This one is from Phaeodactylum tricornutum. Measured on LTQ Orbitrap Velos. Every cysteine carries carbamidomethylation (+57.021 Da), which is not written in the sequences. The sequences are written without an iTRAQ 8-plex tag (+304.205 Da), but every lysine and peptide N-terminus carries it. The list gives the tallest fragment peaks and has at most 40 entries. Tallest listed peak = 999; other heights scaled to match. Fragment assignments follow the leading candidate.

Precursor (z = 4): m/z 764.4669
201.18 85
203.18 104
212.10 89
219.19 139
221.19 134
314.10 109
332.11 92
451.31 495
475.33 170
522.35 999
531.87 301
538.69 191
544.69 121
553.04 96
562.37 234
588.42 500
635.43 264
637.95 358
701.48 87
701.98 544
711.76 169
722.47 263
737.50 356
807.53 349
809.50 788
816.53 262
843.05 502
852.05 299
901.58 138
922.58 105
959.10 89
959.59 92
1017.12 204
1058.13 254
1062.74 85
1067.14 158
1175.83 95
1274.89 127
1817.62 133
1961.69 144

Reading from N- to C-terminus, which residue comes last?
The residue is lysine (K).

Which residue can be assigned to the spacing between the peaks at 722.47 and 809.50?
The gap amounts to 87.03; the matching residue is serine (S) at residue mass 87.03.

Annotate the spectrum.
451.31 = y1, 522.35 = y2, 635.43 = y3, 722.47 = y4, 809.50 = y5, 922.58 = y6, 475.33 = b3^2, 1062.74 = b4, 531.87 = b4^2, 1175.83 = b5, 588.42 = b5^2, 1274.89 = b6, 637.95 = b6^2, 701.98 = b7^2, 816.53 = b10^2, 852.05 = b11^2, 901.58 = b12^2, 959.10 = b13^2, 1067.14 = b15^2, 807.53 = b10-H2O^2, 843.05 = b11-H2O^2, 1058.13 = b15-H2O^2, 314.10 = internal DDT-H2O, 332.11 = internal DDT, 959.59 = b13^2 isotope

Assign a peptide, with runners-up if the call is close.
{"KVIILVQAGTAVDDTISSLAK": 0.99}

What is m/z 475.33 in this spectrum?
That peak, m/z 475.33, is b3^2: the first 3 residues (KVI), charge 2+.

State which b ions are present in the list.
b3, b4, b5, b6, b7, b10, b11, b12, b13 and b15.